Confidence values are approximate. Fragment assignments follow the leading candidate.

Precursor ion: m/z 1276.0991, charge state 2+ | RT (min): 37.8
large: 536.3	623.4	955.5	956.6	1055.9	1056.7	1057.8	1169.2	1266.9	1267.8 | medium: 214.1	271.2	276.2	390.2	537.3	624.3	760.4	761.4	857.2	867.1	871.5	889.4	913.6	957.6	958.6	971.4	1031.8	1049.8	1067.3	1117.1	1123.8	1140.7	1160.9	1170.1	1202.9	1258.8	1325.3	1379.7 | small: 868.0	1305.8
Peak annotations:
1266.9: precursor-H2O++
536.3: y4+
1169.2: y20++
623.4: y5+
1067.3: y18++
1202.9: b21++
760.4: y6+
1031.8: y17++
214.1: b2+
537.3: y4+ M+1
1140.7: y19++
867.1: y14++
889.4: y7+
624.3: y5+ M+1
390.2: a4+
761.4: y6+ M+1
271.2: b3+
276.2: y2+
1379.7: y11+
871.5: y7-H2O+
Suggested sequence: NVGFATNNSEHITYLEHSPYEK as its M+1 isotope
Match confidence: 75%
Other contenders: NVGFATNDSEHITYLEHSPYEK, probability 15%

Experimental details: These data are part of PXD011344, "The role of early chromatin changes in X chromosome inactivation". The biological material was derived from Mus musculus. Sample conditions: strain: TX1072 female embryonic stem cell line or derived clone; material: embryonic stem cell nuclear extract; extract: anti-FLAG immunoprecipitation, on-bead digest. Enzymatic digestion was performed using trypsin. Instrument: Orbitrap Fusion; fragmentation: HCD. Low-resolution MS/MS; allow 0.5 m/z on fragment masses.